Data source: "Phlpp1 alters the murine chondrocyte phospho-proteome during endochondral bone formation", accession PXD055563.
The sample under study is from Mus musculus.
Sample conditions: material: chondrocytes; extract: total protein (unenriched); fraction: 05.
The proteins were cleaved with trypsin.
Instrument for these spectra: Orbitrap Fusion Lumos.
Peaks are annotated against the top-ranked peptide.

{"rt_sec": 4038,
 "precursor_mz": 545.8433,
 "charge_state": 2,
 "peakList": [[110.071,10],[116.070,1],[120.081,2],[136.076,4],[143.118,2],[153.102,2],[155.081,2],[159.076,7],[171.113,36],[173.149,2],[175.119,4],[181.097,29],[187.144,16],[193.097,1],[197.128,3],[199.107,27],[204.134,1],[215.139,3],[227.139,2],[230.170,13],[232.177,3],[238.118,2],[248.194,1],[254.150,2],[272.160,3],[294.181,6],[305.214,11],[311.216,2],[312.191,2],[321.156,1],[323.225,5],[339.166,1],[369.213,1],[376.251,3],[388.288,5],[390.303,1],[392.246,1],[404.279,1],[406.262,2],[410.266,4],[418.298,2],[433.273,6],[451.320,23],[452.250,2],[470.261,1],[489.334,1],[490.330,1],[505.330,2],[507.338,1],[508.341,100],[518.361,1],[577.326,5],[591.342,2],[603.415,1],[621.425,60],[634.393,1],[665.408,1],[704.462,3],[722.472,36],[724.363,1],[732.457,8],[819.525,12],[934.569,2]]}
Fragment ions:
ion	m/z
y1	451.320
y2	508.341
y3	621.425
y4	722.472
y5	819.525
y5²⁺	410.266
b2	159.076
b3	272.160
b4	369.213
b5	470.261
y2-H2O	490.330
y3-H2O	603.415
y4-H2O	704.462
b3-H2O	254.150
b5-H2O	452.250
int. GI-CO	143.118
int. GI	171.113
int. PT-H2O	181.097
int. TL-CO	187.144
int. TL-H2O	197.128
int. PT	199.107
int. TL	215.139
int. IPT-H2O	294.181
int. IPT	312.191
whole tag	305.214
Peptide: TGIPTLGK(+304.21) - 99%
Modifications: a TMTpro tag on K8 | Precursor mass error: +0.2 ppm | Share of listed intensity explained: 78% | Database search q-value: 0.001 | Precursor neutral mass: 1089.672 Da | Order not shown by the fragments: T1-G2